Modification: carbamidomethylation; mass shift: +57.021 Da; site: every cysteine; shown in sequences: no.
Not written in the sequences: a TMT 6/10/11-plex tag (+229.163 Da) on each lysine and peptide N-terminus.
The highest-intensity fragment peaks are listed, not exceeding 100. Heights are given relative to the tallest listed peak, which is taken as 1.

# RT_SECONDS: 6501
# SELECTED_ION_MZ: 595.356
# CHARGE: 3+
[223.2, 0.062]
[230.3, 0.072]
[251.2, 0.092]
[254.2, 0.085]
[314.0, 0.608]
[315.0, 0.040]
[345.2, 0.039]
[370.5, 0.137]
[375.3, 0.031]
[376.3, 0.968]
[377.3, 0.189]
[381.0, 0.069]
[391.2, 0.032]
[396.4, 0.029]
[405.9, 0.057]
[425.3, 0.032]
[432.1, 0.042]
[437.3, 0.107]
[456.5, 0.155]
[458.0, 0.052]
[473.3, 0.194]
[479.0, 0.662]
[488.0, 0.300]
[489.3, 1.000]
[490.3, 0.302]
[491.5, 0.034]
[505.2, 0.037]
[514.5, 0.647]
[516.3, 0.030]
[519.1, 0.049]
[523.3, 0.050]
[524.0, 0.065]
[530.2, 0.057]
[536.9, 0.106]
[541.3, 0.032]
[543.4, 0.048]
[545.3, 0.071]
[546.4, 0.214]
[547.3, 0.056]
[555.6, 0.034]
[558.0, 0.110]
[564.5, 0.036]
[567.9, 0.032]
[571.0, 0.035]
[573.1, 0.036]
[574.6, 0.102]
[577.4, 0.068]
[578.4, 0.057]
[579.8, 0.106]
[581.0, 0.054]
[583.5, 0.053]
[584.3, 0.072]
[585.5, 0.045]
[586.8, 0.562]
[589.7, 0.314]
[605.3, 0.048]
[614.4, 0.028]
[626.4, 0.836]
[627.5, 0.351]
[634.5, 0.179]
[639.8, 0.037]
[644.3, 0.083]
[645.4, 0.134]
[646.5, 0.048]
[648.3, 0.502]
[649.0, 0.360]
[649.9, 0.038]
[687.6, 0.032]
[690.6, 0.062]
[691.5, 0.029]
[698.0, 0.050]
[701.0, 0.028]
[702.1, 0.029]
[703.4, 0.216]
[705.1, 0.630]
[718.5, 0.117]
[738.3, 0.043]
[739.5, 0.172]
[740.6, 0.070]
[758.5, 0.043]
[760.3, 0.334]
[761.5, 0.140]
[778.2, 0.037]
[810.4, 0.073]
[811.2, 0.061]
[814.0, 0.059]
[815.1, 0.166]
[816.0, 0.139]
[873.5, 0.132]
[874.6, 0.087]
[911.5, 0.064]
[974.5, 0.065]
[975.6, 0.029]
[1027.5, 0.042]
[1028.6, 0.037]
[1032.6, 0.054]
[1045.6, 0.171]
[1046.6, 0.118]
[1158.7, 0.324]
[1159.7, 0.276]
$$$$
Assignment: CQ(+0.98)ALGITALHIK
Reliability: highly likely
Formula: C74[13C]8H140N18[15N]2O21S | Share of listed intensity explained: 67% | Cleavages seen: 9 of 11 | Observed mass: 1783.046 Da
Ions assigned: {"489.3": "y2", "376.3": "y1", "626.4": "y3", "479.0": "b7-H2O++", "514.5": "b8-H2O++", "705.1": "b11++", "314.0": "y3++", "648.3": "b10++", "627.5": "y3 iso1", "760.3": "b5", "1158.7": "b9", "589.7": "parent-H2O+++", "490.3": "y2 iso1", "488.0": "b7++", "1159.7": "b9 iso1", "703.4": "b4", "377.3": "y1 iso1", "739.5": "y4", "1045.6": "b8", "456.5": "y6++", "761.5": "b5 iso1", "370.5": "y4++", "873.5": "b6", "1046.6": "b8 iso1", "437.3": "b6++", "579.8": "b9++", "874.6": "b6 iso1", "740.6": "y4 iso1", "974.5": "b7", "911.5": "y6", "698.0": "y11++", "523.3": "b8++", "975.6": "b7 iso1"}

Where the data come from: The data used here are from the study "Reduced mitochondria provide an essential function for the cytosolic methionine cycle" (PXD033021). Sampled organism(s): Paratrimastix pyriformis. Sample conditions: material: cells; tmt channels: differential centrifugation subcellular fractions (LOPIT). The enzyme used for digestion was trypsin. Which instrument and fragmentation? Orbitrap Fusion and CID. Fragment m/z values are accurate only to about 0.5.